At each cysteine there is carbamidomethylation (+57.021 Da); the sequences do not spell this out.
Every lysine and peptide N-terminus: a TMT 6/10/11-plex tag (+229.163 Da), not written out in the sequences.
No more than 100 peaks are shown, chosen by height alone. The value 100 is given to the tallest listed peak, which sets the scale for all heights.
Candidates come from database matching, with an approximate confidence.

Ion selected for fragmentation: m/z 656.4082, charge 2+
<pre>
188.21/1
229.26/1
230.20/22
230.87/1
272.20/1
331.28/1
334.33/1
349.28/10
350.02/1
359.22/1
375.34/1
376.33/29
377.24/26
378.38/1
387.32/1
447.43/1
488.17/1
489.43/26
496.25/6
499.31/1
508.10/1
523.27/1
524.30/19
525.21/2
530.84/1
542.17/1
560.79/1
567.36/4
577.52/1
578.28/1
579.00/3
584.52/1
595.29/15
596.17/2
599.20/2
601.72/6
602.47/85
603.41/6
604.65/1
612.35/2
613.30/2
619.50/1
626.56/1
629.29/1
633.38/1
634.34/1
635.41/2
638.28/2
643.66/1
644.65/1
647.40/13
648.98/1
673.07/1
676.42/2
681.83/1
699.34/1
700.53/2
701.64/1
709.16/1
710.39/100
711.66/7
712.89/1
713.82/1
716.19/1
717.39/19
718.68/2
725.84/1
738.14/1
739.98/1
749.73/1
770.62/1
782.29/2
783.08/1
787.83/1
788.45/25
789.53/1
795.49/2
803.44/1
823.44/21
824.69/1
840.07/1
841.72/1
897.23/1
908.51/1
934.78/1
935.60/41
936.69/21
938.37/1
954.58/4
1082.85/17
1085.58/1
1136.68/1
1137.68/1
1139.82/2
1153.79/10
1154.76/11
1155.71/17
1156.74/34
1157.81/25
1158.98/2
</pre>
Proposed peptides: {"FFADILK": "99%"}
Modifications: only the fixed ones | Monoisotopic mass: 1310.8004 Da | Precursor error: +1.1 ppm | Explained intensity: 68% | Cleavages seen: 6 of 6 | Protein match: DNA mismatch repair protein MutS (PAPYR_760, A0ABQ8UV48) | Location: 318-324 | Taxon: Paratrimastix pyriformis
Assigned peaks:
376.33 → y1
489.43 → y2
602.47 → y3
717.39 → y4
788.45 → y5
935.60 → y6
377.24 → b1
524.30 → b2
595.29 → b3
710.39 → b4
823.44 → b5
349.28 → a1
496.25 → a2
567.36 → a3
795.49 → a5
647.40 → precursor-H2O 2+
378.38 → b1 iso1
525.21 → b2 iso1
596.17 → b3 iso1
603.41 → y3 iso1
789.53 → y5 iso1
936.69 → y6 iso1

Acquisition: The sample analysed here came from Paratrimastix pyriformis. Sample details: material: cells; tmt channels: differential centrifugation subcellular fractions (LOPIT). Digestion enzyme: trypsin. Peptides were fragmented with CID and the spectra were recorded on Orbitrap Fusion. The fragment scans are low resolution (about ±0.5 m/z).